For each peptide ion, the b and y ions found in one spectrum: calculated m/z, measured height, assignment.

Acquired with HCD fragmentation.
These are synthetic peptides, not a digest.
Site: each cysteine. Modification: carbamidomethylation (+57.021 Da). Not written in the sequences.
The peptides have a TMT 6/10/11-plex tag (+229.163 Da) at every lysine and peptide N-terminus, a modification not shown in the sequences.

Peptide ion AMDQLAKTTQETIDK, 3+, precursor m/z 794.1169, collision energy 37
301.207 (I=24) (b1);
376.276 (I=100) (y1);
432.248 (I=12) (b2);
491.303 (I=29) (y2);
547.275 (I=76) (b3);
604.387 (I=18) (y3);
608.860 (I=29) (b7^2+);
659.384 (I=18) (b8^2+);
675.333 (I=24) (b4);
705.434 (I=29) (y4);
709.908 (I=18) (b9^2+);
761.448 (I=18) (y9^2+);
773.937 (I=18) (b10^2+);
796.967 (I=18) (y10^2+);
834.477 (I=24) (y5);
838.458 (I=29) (b11^2+);
853.509 (I=12) (y11^2+);
859.455 (I=18) (b6);
888.982 (I=18) (b12^2+);
917.538 (I=29) (y12^2+);
945.524 (I=12) (b13^2+);
962.536 (I=12) (y6);
975.051 (I=12) (y13^2+);
1003.037 (I=41) (b14^2+);
1040.572 (I=18) (y14^2+);
1063.583 (I=24) (y7);
1164.631 (I=24) (y8)

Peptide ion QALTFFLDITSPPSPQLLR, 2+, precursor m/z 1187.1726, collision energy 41
175.119 (I=25) (y1);
288.203 (I=5) (y2);
358.229 (I=100) (b1);
429.266 (I=84) (b2);
529.346 (I=1) (y4);
542.350 (I=48) (b3);
626.398 (I=18) (y5);
643.398 (I=35) (b4);
713.430 (I=2) (y6);
790.466 (I=20) (b5);
810.483 (I=6) (y7);
907.536 (I=34) (y8);
937.534 (I=14) (b6);
994.568 (I=9) (y9);
1050.619 (I=4) (b7);
1095.616 (I=8) (y10);
1165.646 (I=18) (b8);
1208.700 (I=32) (y11);
1278.729 (I=1) (b9);
1323.727 (I=7) (y12);
1436.811 (I=6) (y13);
1583.879 (I=3) (y14);
1730.948 (I=2) (y15);
1831.995 (I=2) (y16)

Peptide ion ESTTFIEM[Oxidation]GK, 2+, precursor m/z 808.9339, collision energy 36
359.213 (I=87) (b1);
376.276 (I=25) (y1);
433.297 (I=66) (y2);
446.245 (I=42) (b2);
547.292 (I=40) (b3);
580.333 (I=22) (y3);
648.340 (I=65) (b4);
709.375 (I=22) (y4);
795.409 (I=100) (b5);
822.459 (I=14) (y5);
908.493 (I=79) (b6);
969.528 (I=14) (y6);
1037.535 (I=88) (b7);
1070.575 (I=9) (y7);
1171.623 (I=3) (y8);
1258.655 (I=11) (y9)

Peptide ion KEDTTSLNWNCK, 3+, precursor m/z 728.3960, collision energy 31
268.657 (I=1) (y2^2+);
294.218 (I=2) (b1^2+);
325.678 (I=2) (y3^2+);
358.739 (I=7) (b2^2+);
376.276 (I=20) (y1);
416.252 (I=74) (b3^2+);
418.718 (I=5) (y4^2+);
466.776 (I=7) (b4^2+);
475.739 (I=3) (y5^2+);
517.300 (I=16) (b5^2+);
536.306 (I=36) (y2);
560.816 (I=49) (b6^2+);
587.428 (I=2) (b1);
617.358 (I=40) (b7^2+);
650.349 (I=62) (y3);
674.380 (I=100) (b8^2+);
767.419 (I=20) (b9^2+);
824.441 (I=17) (b10^2+);
831.498 (I=7) (b3);
836.429 (I=37) (y4);
904.456 (I=4) (b11^2+);
932.545 (I=4) (b4);
950.472 (I=37) (y5);
1033.593 (I=6) (b5);
1063.556 (I=9) (y6);
1120.625 (I=9) (b6);
1150.588 (I=9) (y7);
1233.709 (I=9) (b7);
1251.635 (I=4) (y8);
1347.752 (I=16) (b8);
1352.683 (I=17) (y9);
1467.710 (I=2) (y10);
1533.831 (I=2) (b9)

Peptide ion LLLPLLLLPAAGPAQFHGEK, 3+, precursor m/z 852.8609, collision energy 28
343.254 (I=8) (b1);
350.203 (I=11) (y4^2+);
376.276 (I=16) (y1);
456.338 (I=18) (b2);
505.318 (I=5) (y2);
562.340 (I=34) (y3);
569.422 (I=71) (b3);
571.811 (I=11) (y8^2+);
600.322 (I=11) (y9^2+);
635.841 (I=13) (y10^2+);
699.399 (I=26) (y4);
719.886 (I=45) (y12^2+);
779.559 (I=61) (b5);
846.467 (I=18) (y5);
892.643 (I=82) (b6);
994.580 (I=13) (y17^2+);
1005.727 (I=66) (b7);
1118.811 (I=100) (b8);
1142.616 (I=8) (y8);
1199.637 (I=13) (y9);
1286.901 (I=5) (b10);
1438.764 (I=18) (y12)

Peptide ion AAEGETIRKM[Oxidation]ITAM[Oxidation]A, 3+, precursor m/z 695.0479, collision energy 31
237.090 (I=100) (y2);
301.207 (I=100) (b1);
501.287 (I=100) (b3);
687.351 (I=100) (b5)

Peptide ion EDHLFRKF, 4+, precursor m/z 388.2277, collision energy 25
166.086 (I=6) (y1);
306.153 (I=26) (b3^2+);
313.871 (I=2) (y5^3+);
340.226 (I=7) (y3^2+);
343.189 (I=2) (b6^3+);
359.213 (I=13) (b1);
359.557 (I=28) (y6^3+);
362.695 (I=5) (b4^2+);
397.899 (I=15) (y7^3+);
413.760 (I=72) (y4^2+);
462.275 (I=2) (b7^3+);
470.303 (I=100) (y5^2+);
474.240 (I=39) (b2);
523.344 (I=3) (y2);
538.832 (I=3) (y6^2+);
596.345 (I=2) (y7^2+);
611.299 (I=13) (b3)

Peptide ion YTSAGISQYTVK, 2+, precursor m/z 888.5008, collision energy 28
376.276 (I=100) (y1);
393.234 (I=53) (b1);
475.344 (I=29) (y2);
494.281 (I=30) (b2);
576.392 (I=32) (y3);
581.313 (I=27) (b3);
652.350 (I=36) (b4);
709.372 (I=32) (b5);
739.455 (I=27) (y4);
822.456 (I=60) (b6);
867.514 (I=15) (y5);
909.488 (I=19) (b7);
954.546 (I=54) (y6);
1037.547 (I=17) (b8);
1067.630 (I=10) (y7);
1124.651 (I=31) (y8);
1195.688 (I=14) (y9);
1200.610 (I=17) (b9);
1282.720 (I=24) (y10);
1301.657 (I=20) (b10);
1383.768 (I=34) (y11);
1400.726 (I=24) (b11)

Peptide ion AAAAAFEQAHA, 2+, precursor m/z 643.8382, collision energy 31
227.114 (I=100) (y2);
298.151 (I=24) (y3);
301.207 (I=10) (b1);
372.244 (I=7) (b2);
426.210 (I=8) (y4);
443.282 (I=8) (b3);
514.319 (I=21) (b4);
585.356 (I=60) (b5);
599.314 (I=32) (b10^2+);
732.424 (I=28) (b6);
861.467 (I=31) (b7);
989.525 (I=31) (b8);
1060.562 (I=44) (b9)